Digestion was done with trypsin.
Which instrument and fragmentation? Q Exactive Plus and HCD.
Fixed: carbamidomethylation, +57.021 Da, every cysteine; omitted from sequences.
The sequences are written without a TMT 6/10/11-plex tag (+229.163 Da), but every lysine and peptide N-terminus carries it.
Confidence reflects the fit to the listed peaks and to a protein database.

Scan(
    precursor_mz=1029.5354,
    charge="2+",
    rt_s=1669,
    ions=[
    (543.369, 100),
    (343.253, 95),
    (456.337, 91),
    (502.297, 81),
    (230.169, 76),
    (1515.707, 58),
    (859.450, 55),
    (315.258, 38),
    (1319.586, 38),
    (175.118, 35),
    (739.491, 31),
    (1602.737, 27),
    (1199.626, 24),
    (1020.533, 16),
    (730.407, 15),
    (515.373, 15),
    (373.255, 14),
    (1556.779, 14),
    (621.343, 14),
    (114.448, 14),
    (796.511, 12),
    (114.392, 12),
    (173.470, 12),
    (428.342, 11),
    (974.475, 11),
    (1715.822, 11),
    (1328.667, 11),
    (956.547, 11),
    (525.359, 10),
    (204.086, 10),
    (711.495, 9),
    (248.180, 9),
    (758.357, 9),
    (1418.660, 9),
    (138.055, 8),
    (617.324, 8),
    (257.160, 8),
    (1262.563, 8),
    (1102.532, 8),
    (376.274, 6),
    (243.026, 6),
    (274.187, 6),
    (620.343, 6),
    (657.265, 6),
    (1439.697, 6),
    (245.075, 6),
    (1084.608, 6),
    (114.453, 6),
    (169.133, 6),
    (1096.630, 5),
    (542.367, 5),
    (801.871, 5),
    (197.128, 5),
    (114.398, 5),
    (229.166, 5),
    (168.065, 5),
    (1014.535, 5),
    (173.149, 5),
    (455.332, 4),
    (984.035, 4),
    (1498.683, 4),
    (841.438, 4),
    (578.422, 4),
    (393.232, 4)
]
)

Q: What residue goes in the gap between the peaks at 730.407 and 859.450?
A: gap=129.043; residue=glutamate (E); residue mass=129.043

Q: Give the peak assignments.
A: 175.12: y1, 274.19: y2, 373.26: y3, 502.30: y4, 617.32: y5, 730.41: y6, 859.45: y7, 974.48: y8, 1102.53: y9, 1262.56: y10, 1319.59: y11, 1418.66: y12, 1515.71: y13, 758.36: y13 2+, 1602.74: y14, 801.87: y14 2+, 1715.82: y15, 343.25: b1, 456.34: b2, 543.37: b3, 739.49: b5, 796.51: b6, 956.55: b7, 1084.61: b8, 1199.63: b9, 1328.67: b10, 1556.78: b12, 257.16: y2-NH3, 841.44: y7-H2O, 1498.68: y13-NH3, 525.36: b3-H2O, 315.26: a1, 428.34: a2, 515.37: a3, 711.50: a5, 1020.53: parent-H2O 2+, 169.13: PV-CO internal, 197.13: PV internal, 245.08: DE internal, 657.27: PVGCQD internal, 230.17: tag ion

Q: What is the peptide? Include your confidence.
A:
* LLSPVGCQDEIDEVVR (near certain)

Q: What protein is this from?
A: Phosphoacetylglucosamine mutase (CTHT_0052760, G0SDR9, Chaetomium thermophilum), residues 483 to 498.

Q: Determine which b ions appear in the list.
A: b1, b2, b3, b5, b6, b7, b8, b9, b10 and b12.

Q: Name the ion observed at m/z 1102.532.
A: The peak at m/z 1102.532 is the ion y9, which here means the last 9 residues (QDEIDEVVR), charge 1+.